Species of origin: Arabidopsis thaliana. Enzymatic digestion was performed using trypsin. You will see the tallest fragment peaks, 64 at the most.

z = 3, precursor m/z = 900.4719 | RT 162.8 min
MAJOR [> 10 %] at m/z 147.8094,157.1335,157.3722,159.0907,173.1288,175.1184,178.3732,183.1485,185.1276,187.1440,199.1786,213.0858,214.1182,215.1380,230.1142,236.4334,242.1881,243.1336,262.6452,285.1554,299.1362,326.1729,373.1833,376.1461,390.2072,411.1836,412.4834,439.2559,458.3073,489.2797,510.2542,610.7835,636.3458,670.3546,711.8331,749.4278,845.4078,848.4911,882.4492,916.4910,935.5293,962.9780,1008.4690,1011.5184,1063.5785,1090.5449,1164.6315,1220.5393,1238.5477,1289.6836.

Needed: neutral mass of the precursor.
Evaluating 3 × (m/z − 1.00728) gives 2698.394 Da.

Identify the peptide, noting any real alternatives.
LETLC[Carbamidomethyl]DLYETLAITQSVIFVNTR
Posterior probability: 99%

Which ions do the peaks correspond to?
175.1184: y1
390.2072: y3
489.2797: y4
636.3458: y5
749.4278: y6
848.4911: y7
935.5293: y8
1063.5785: y9
1164.6315: y10
243.1336: b2
845.4078: b7
1008.4690: b8
1238.5477: b10
373.1833: y3-NH3
326.1729: b3-H2O
439.2559: b4-H2O
1220.5393: b10-H2O
215.1380: a2
157.1335: internal LA-CO
185.1276: internal LA
214.1182: internal VN
230.1142: internal TQ

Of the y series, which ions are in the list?
y1, y3, y4, y5, y6, y7, y8, y9 and y10.